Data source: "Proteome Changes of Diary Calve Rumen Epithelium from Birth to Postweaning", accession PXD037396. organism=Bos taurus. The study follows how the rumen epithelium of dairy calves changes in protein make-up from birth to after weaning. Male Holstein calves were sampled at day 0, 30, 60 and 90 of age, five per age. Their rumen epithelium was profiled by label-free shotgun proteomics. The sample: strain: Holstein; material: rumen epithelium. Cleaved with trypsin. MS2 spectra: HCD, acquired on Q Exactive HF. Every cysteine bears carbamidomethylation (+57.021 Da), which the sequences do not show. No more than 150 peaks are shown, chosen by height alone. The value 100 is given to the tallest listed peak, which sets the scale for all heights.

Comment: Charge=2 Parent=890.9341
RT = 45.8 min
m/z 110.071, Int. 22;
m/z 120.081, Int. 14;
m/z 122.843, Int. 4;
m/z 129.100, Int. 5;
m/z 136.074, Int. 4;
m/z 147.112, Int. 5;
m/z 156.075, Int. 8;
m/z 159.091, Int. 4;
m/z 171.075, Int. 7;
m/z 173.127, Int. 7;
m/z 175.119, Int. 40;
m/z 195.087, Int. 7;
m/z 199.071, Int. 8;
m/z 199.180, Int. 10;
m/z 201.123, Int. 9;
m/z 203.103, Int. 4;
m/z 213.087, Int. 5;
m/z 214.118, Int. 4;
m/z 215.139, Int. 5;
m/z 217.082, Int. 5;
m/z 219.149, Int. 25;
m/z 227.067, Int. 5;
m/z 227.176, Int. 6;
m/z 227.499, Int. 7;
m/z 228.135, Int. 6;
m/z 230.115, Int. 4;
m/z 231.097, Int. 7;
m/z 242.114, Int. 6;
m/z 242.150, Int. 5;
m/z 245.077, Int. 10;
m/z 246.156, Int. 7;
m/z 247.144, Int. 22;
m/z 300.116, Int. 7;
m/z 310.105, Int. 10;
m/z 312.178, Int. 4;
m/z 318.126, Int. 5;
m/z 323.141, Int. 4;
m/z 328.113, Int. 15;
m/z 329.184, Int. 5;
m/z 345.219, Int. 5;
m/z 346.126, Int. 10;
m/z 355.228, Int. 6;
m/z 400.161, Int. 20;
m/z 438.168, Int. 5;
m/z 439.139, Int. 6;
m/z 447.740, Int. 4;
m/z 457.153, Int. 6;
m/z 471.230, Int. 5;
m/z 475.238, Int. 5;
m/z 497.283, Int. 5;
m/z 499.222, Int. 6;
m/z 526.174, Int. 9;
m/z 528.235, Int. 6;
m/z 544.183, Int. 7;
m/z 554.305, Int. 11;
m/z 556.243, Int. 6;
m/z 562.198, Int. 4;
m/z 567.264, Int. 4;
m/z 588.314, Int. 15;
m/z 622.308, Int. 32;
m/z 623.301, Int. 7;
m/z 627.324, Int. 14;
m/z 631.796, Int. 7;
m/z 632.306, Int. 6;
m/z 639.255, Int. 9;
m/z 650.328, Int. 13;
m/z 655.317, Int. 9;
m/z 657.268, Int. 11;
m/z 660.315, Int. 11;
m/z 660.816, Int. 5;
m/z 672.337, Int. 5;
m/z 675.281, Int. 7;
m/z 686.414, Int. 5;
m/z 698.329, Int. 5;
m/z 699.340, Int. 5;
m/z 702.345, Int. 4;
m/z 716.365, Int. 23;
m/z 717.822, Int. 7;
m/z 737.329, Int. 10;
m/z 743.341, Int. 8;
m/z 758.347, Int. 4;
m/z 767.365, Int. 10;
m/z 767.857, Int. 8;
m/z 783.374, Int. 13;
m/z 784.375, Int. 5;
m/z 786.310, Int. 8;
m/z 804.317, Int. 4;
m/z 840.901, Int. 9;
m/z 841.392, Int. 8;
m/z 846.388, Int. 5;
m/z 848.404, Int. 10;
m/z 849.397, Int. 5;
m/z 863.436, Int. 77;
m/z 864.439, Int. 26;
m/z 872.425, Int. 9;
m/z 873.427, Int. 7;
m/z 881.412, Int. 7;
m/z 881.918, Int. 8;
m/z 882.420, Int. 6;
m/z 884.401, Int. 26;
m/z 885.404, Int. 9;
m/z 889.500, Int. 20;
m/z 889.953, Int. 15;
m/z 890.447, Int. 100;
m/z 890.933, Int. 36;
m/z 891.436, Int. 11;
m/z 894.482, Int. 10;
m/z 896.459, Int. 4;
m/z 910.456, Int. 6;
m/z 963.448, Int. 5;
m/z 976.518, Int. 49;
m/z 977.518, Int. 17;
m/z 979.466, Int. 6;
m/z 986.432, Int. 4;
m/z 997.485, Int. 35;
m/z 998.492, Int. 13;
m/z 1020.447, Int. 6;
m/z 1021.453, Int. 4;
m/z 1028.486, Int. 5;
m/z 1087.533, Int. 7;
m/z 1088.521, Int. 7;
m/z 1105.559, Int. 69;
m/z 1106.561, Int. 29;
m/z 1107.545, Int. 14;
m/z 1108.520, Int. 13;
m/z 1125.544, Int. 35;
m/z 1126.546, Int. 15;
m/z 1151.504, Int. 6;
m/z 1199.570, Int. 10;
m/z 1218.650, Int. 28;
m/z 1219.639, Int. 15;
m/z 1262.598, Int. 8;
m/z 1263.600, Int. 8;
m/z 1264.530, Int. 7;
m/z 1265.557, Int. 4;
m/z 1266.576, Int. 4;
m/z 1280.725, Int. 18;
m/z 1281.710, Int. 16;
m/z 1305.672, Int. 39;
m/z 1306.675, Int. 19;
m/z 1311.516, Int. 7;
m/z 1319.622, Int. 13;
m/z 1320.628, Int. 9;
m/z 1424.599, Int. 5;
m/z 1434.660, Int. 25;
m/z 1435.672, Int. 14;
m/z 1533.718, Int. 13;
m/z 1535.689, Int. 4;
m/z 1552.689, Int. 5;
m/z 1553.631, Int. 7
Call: VFVDGHQLFDFYHR via the M+1 peak
Reliability: high
Calculated monoisotopic mass: 1778.8529 Da; Share of listed intensity explained: 32%; Protein's organism: Bos taurus; Observed mass: 1779.854 Da (M+1 peak)
Peak annotations:
| m/z | ion |
|---|---|
| 110.071 | immonium H |
| 120.081 | immonium F |
| 136.074 | immonium Y |
| 175.119 | y1+ |
| 219.149 | a2+ |
| 247.144 | b2+ |
| 312.178 | y2+ |
| 438.168 | internal DGHQ |
| 475.238 | y3+ |
| 622.308 | y4+ |
| 623.301 | y9-NH3++ |
| 627.324 | a6+ |
| 631.796 | y9++ |
| 655.317 | b6+ |
| 660.315 | y10++ |
| 660.816 | y10++ M+1 |
| 717.822 | y11++ |
| 737.329 | y5+ |
| 758.347 | y12-H2O++ |
| 767.365 | y12++ |
| 783.374 | b7+ |
| 784.375 | b7+ M+1 |
| 840.901 | y13++ |
| 881.412 | precursor-H2O++ |
| 881.918 | precursor-H2O++ M+1 |
| 882.420 | precursor-H2O++ M+2 |
| 884.401 | y6+ |
| 885.404 | y6+ M+1 |
| 896.459 | b8+ |
| 979.466 | y7-H2O+ |
| 997.485 | y7+ |
| 998.492 | y7+ M+1 |
| 1107.545 | y8-H2O+ |
| 1108.520 | y8-NH3+ |
| 1125.544 | y8+ |
| 1126.546 | y8+ M+1 |
| 1262.598 | y9+ |
| 1263.600 | y9+ M+1 |
| 1319.622 | y10+ |
| 1320.628 | y10+ M+1 |
| 1434.660 | y11+ |
| 1435.672 | y11+ M+1 |
| 1533.718 | y12+ |